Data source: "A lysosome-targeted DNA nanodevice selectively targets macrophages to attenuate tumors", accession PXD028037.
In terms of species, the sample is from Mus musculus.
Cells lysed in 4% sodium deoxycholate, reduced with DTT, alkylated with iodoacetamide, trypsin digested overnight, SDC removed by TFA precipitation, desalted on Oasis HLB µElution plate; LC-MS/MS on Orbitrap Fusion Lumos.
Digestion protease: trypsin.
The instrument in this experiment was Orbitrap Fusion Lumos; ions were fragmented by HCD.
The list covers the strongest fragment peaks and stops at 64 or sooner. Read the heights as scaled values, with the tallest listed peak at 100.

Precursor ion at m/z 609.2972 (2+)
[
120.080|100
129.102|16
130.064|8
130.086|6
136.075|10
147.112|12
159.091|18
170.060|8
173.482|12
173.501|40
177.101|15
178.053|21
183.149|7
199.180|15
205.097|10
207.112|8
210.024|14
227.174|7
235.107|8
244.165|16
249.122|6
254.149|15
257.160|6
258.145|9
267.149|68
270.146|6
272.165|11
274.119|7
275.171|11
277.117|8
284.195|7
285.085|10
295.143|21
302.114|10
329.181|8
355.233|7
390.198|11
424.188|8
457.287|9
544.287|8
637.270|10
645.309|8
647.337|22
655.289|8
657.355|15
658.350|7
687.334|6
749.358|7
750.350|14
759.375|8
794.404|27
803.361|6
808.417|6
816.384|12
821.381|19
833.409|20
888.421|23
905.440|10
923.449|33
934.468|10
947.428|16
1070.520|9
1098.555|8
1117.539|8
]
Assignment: FFEFGSLDQK 0.99
Modified residues: none; Calculated mass: 1216.5764 Da; Matched intensity: 41%; Bonds covered: 7 of 9; Protein match: Pumilio homolog 2 (Pum2, Q80U58); Protein positions: 783-792; Precursor neutral mass: 1216.580 Da; Stretches of unproven order: G5-L7
Marked peaks:
[
120.080|100 [imm. F]
129.102|16 [y1-18]
130.064|8 [n/a]
130.086|6 [y1-17]
136.075|10 [n/a]
147.112|12 [y1]
159.091|18 [n/a]
170.060|8 [n/a]
173.482|12 [n/a]
173.501|40 [n/a]
177.101|15 [n/a]
178.053|21 [n/a]
183.149|7 [n/a]
199.180|15 [n/a]
205.097|10 [n/a]
207.112|8 [n/a]
210.024|14 [n/a]
227.174|7 [n/a]
235.107|8 [n/a]
244.165|16 [n/a]
249.122|6 [n/a]
254.149|15 [n/a]
257.160|6 [y2-18]
258.145|9 [y2-17]
267.149|68 [a2]
270.146|6 [n/a]
272.165|11 [n/a]
274.119|7 [n/a]
275.171|11 [y2]
277.117|8 [n/a]
284.195|7 [n/a]
285.085|10 [n/a]
295.143|21 [b2]
302.114|10 [n/a]
329.181|8 [n/a]
355.233|7 [n/a]
390.198|11 [y3]
424.188|8 [b3]
457.287|9 [n/a]
544.287|8 [n/a]
637.270|10 [n/a]
645.309|8 [n/a]
647.337|22 [y6]
655.289|8 [n/a]
657.355|15 [n/a]
658.350|7 [n/a]
687.334|6 [n/a]
749.358|7 [n/a]
750.350|14 [n/a]
759.375|8 [n/a]
794.404|27 [y7]
803.361|6 [n/a]
808.417|6 [n/a]
816.384|12 [n/a]
821.381|19 [n/a]
833.409|20 [n/a]
888.421|23 [n/a]
905.440|10 [y8-18]
923.449|33 [y8]
934.468|10 [n/a]
947.428|16 [n/a]
1070.520|9 [y9]
1098.555|8 [n/a]
1117.539|8 [n/a]
]